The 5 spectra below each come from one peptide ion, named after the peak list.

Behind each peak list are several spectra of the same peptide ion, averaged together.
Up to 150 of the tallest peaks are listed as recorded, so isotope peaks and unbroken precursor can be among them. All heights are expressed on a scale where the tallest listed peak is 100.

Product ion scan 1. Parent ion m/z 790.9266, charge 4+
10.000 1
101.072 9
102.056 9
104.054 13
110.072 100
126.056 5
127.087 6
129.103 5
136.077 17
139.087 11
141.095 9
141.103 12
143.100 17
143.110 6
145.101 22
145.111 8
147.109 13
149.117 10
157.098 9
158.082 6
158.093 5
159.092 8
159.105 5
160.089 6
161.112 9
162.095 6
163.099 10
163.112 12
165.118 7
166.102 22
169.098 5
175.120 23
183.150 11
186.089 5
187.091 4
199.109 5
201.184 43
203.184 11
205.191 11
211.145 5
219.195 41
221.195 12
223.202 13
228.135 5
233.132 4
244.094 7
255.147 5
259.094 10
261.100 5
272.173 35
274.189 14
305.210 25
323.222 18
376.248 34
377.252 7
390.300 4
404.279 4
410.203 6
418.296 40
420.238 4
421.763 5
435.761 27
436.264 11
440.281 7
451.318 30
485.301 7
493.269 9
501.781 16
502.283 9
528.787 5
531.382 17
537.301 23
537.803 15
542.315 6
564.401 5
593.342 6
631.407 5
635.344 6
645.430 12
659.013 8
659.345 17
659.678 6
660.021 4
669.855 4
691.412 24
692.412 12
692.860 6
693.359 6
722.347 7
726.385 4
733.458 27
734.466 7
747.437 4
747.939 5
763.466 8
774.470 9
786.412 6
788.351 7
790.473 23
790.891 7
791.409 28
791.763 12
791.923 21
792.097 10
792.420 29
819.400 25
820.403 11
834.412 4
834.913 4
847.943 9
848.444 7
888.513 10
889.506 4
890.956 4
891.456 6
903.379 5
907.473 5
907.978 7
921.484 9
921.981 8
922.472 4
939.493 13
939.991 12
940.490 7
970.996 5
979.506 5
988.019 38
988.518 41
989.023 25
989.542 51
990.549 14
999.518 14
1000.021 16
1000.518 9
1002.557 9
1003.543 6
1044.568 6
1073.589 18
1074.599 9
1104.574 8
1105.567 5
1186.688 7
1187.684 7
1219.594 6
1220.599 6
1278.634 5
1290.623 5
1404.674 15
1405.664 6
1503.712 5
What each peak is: 102.06 E immonium, 158.09 y1-NH3, 175.12 y1, 255.15 y2-NH3, 272.17 y2, 305.21 cleaved tag, 390.30 a1, 418.30 b1, 531.38 b2, 645.43 b3, 659.01 y15³⁺, 659.35 y9-H2O²⁺, 774.47 b4, 788.35 y7, 834.41 y12²⁺, 834.91 y12²⁺ M+1, 888.51 b5, 889.51 b5 M+1, 890.96 y13²⁺, 891.46 y13²⁺ M+1, 903.38 y8, 939.49 y14²⁺, 939.99 y14²⁺ M+1, 940.49 y14²⁺ M+2, 979.51 y15-NH3²⁺, 988.02 y15²⁺, 988.52 y15²⁺ M+1, 989.02 y15²⁺ M+2, 1002.56 b6, 1044.57 y16²⁺, 1073.59 b7, 1074.60 b7 M+1, 1186.69 b8, 1187.68 b8 M+1
Peptide: [+304.2054]-LLNENNALPPLANFK[+304.2054]DESGNEPR (99%)
Bond coverage: 15 of 22
From protein: Phosphoethanolamine transferase EptC (eptC, P0CB39)

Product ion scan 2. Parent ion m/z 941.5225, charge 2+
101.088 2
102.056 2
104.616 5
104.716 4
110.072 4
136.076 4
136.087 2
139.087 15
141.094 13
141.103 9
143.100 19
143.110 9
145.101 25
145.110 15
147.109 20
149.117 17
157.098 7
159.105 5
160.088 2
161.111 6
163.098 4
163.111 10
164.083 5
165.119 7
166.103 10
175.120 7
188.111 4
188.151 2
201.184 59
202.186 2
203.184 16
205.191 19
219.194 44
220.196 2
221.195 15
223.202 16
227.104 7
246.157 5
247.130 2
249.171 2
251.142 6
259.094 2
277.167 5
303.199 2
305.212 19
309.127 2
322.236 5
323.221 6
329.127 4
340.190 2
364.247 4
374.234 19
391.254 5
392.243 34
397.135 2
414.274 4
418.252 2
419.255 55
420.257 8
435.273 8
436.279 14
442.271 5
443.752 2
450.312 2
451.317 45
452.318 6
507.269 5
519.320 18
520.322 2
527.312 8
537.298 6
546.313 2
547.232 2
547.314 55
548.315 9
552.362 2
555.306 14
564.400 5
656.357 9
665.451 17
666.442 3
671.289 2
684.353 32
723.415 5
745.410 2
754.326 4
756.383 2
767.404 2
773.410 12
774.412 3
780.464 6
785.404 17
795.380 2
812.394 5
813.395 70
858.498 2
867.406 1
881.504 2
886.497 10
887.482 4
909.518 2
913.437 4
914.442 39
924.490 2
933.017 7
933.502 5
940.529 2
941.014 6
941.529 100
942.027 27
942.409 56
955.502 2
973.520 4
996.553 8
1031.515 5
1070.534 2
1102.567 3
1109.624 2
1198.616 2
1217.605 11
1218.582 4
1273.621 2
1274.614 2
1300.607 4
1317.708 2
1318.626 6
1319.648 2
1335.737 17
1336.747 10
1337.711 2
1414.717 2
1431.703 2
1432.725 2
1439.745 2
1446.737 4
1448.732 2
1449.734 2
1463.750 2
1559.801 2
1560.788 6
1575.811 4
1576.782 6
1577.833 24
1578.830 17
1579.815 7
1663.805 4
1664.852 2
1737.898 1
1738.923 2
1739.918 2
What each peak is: 102.06 E immonium, 305.21 cleaved tag, 340.19 PEL internal, 391.25 a1, 419.26 b1, 420.26 b1 M+1, 451.32 y1, 452.32 y1 M+1, 519.32 a2, 520.32 a2 M+1, 546.31 y7-H2O²⁺, 547.31 b2, 548.32 b2 M+1, 564.40 y2, 665.45 y3, 671.29 PELSED internal, 745.41 a4, 756.38 b4-NH3, 773.41 b4, 774.41 b4 M+1, 780.46 y4, 858.50 a5, 886.50 b5, 909.52 y5, 933.02 precursor-NH3²⁺, 941.53 precursor²⁺, 942.03 precursor²⁺ M+1, 955.50 b6-H2O, 973.52 b6, 996.55 y6, 1102.57 b7, 1109.62 y7, 1217.61 b8, 1300.61 b9-H2O, 1317.71 y9-H2O, 1318.63 b9, 1319.65 b9 M+1, 1335.74 y9, 1336.75 y9 M+1, 1414.72 b10-NH3, 1431.70 b10, 1432.73 b10 M+1, 1446.74 y10-NH3
Peptide: [+304.2054]-NQPELSEDTIK[+304.2054] (99%)
Bond coverage: 9 of 10
From protein: Phosphoenolpyruvate carboxylase (ppc, P00864)

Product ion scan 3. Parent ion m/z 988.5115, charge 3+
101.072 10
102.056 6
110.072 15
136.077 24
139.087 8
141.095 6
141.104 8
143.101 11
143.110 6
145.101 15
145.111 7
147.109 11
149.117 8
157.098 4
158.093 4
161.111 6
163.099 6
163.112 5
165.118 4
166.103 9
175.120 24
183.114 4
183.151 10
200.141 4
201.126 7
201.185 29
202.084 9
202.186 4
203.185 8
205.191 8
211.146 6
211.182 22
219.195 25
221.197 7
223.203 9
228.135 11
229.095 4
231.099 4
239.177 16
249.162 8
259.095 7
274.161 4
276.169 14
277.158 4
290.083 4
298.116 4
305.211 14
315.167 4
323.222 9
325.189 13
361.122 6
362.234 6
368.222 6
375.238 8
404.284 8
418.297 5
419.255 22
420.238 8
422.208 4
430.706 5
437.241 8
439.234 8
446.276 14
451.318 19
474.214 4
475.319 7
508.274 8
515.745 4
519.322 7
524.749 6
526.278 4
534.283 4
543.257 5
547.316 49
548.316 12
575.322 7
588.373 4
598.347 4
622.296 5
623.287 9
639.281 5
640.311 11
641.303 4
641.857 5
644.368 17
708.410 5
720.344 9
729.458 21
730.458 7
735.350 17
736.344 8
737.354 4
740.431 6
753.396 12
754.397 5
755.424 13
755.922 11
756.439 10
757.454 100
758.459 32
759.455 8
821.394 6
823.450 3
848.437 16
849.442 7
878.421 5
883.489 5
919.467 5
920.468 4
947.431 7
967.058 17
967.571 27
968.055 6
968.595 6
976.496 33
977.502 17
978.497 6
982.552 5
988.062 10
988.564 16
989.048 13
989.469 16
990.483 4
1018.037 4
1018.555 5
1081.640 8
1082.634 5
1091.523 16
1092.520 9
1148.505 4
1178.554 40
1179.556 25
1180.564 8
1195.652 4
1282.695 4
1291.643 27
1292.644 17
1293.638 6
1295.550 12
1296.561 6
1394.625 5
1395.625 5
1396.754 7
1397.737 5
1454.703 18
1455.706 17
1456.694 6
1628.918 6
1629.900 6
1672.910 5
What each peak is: 101.07 Q immonium, 102.06 E immonium, 136.08 Y immonium, 158.09 y1-NH3, 175.12 y1, 183.11 LS-H2O internal, 183.15 PI-CO internal, 200.14 LN-CO internal, 201.13 LS internal, 202.08 NS internal, 211.15 PI internal, 228.14 LN internal, 229.10 NN internal, 249.16 LY-CO internal, 276.17 y2, 277.16 LY internal, 290.08 C[+57.0215]E internal, 305.21 cleaved tag, 315.17 SNL internal, 325.19 PLN internal, 361.12 C[+57.0215]EA internal, 375.24 y3, 419.26 b1, 439.23 PLNN internal, 446.28 y4, 519.32 a2, 547.32 b2, 548.32 b2 M+1, 575.32 y5, 640.31 PLNNSN internal, 644.37 b3, 729.46 a4, 730.46 a4 M+1, 735.35 y6, 736.34 y6 M+1, 737.35 y6 M+2, 740.43 b4-NH3, 757.45 b4, 758.46 b4 M+1, 759.46 b4 M+2, 848.44 y7, 849.44 y7 M+1, 919.47 y8, 920.47 y8 M+1, 976.50 y9, 977.50 y9 M+1, 978.50 y9 M+2, 1081.64 b7, 1082.63 b7 M+1, 1091.52 y10, 1092.52 y10 M+1, 1178.55 y11, 1179.56 y11 M+1, 1180.56 y11 M+2, 1291.64 y12, 1292.64 y12 M+1, 1293.64 y12 M+2, 1396.75 b10, 1397.74 b10 M+1, 1454.70 y13, 1455.71 y13 M+1, 1456.69 y13 M+2, 1672.91 b12
Peptide: [+304.2054]-NQPIPLNNSNLYLSDGALC[+57.0215]EAVTR (99%)
Bond coverage: 19 of 23
From protein: Putative acyl-CoA dehydrogenase AidB (aidB, P33224)

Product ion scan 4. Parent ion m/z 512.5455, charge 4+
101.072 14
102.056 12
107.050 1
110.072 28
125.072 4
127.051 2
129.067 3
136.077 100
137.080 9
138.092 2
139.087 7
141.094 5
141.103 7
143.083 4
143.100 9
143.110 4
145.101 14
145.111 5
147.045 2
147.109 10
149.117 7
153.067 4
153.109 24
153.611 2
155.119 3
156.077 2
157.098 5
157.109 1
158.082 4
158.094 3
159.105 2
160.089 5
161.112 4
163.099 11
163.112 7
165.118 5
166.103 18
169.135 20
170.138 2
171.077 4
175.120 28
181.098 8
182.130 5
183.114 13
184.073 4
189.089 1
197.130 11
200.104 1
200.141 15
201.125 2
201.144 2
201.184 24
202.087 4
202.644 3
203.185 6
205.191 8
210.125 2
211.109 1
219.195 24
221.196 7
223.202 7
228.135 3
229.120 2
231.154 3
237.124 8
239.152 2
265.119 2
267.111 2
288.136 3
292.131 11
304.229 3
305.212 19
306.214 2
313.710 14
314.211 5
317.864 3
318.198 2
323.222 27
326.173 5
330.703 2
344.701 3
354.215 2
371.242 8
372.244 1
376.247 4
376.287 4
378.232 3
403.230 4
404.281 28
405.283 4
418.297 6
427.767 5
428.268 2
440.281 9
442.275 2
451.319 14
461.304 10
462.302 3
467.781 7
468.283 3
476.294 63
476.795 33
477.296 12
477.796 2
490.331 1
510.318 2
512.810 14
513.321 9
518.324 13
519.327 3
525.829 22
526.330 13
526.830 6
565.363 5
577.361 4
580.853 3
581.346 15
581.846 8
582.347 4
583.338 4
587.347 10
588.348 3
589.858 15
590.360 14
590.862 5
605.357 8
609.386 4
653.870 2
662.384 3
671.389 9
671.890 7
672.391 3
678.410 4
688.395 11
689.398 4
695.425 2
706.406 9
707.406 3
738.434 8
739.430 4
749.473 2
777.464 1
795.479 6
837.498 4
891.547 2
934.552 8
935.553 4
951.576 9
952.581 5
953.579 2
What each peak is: 101.07 Q immonium, 102.06 E immonium, 136.08 Y immonium, 137.08 Y immonium M+1, 157.11 y1-H2O, 158.09 y1-NH3, 169.14 VP-CO internal, 170.14 VP-CO internal M+1, 171.08 ST-H2O internal, 175.12 y1, 184.07 GGS-H2O internal, 189.09 ST internal, 197.13 VP internal, 200.14 QV-CO internal, 201.13 VE-CO internal, 201.14 QV-CO internal M+1, 202.09 GGS internal, 211.11 VE-H2O internal, 228.14 QV internal, 229.12 VE internal, 237.12 TY-CO internal, 265.12 TY internal, 292.13 YQ internal, 305.21 cleaved tag, 306.21 cleaved tag M+1, 313.71 y5²⁺, 314.21 y5²⁺ M+1, 317.86 y8³⁺, 318.20 y8³⁺ M+1, 326.17 PVE internal, 354.22 y3-NH3, 371.24 y3, 372.24 y3 M+1, 376.29 a1, 378.23 y6²⁺, 404.28 b1, 405.28 b1 M+1, 427.77 y7²⁺, 428.27 y7²⁺ M+1, 461.30 b2, 462.30 b2 M+1, 467.78 y8-NH3²⁺, 468.28 y8-NH3²⁺ M+1, 476.29 y8²⁺, 476.80 y8²⁺ M+1, 477.30 y8²⁺ M+2, 477.80 y8²⁺ M+3, 490.33 a3, 510.32 y4-NH3, 518.32 b3, 519.33 b3 M+1, 525.83 y9²⁺, 526.33 y9²⁺ M+1, 526.83 y9²⁺ M+2, 577.36 a4, 580.85 y10-H2O²⁺, 581.35 y10-NH3²⁺, 581.85 y10-NH3²⁺ M+1, 582.35 y10-NH3²⁺ M+2, 587.35 b4-H2O, 588.35 b4-H2O M+1, 589.86 y10²⁺, 590.36 y10²⁺ M+1, 590.86 y10²⁺ M+2, 605.36 b4, 609.39 y5-NH3, 662.38 y11-H2O²⁺, 671.39 y11²⁺, 671.89 y11²⁺ M+1, 672.39 y11²⁺ M+2, 678.41 a5, 688.40 b5-H2O, 689.40 b5-H2O M+1, 706.41 b5, 707.41 b5 M+1, 738.43 y6-NH3, 739.43 y6-NH3 M+1, 837.50 y7-NH3, 934.55 y8-NH3, 935.55 y8-NH3 M+1, 951.58 y8, 952.58 y8 M+1, 953.58 y8 M+2
Peptide: [+304.2054]-VGGSTYQVPVEVRPVR (99%)
Bond coverage: 13 of 15
From protein: Small ribosomal subunit protein uS7 (rpsG, P02359)

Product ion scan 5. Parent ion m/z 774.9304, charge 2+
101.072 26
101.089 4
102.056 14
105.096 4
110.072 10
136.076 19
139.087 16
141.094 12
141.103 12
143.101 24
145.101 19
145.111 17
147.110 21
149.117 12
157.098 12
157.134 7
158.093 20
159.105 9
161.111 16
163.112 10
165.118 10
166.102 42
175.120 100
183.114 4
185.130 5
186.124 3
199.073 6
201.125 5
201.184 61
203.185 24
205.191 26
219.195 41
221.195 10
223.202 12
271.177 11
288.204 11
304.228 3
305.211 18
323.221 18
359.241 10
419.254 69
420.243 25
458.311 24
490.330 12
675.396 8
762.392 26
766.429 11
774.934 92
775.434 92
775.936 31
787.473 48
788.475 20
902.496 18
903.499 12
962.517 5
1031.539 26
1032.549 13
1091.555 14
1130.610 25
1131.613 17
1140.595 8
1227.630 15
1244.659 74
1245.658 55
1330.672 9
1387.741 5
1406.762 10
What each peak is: 102.06 E immonium, 157.13 AL-CO internal, 158.09 y1-NH3, 175.12 y1, 183.11 LS-H2O internal, 185.13 AL internal, 201.13 LS internal, 271.18 y2-NH3, 288.20 y2, 305.21 cleaved tag, 359.24 y3, 419.25 b1, 458.31 y4, 490.33 a2, 762.39 b4, 766.43 precursor-NH3²⁺, 774.93 precursor²⁺, 775.43 precursor²⁺ M+1, 775.94 precursor²⁺ M+2, 787.47 y7, 788.48 y7 M+1, 902.50 y8, 903.50 y8 M+1, 962.52 b6, 1031.54 y9, 1032.55 y9 M+1, 1091.56 b7, 1130.61 y10, 1131.61 y10 M+1
Peptide: [+304.2054]-NVEDLSEVALR (99%)
Bond coverage: 9 of 10
From protein: L-lactate dehydrogenase (lldD, P33232)

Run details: This one is from Escherichia coli. These are HCD spectra.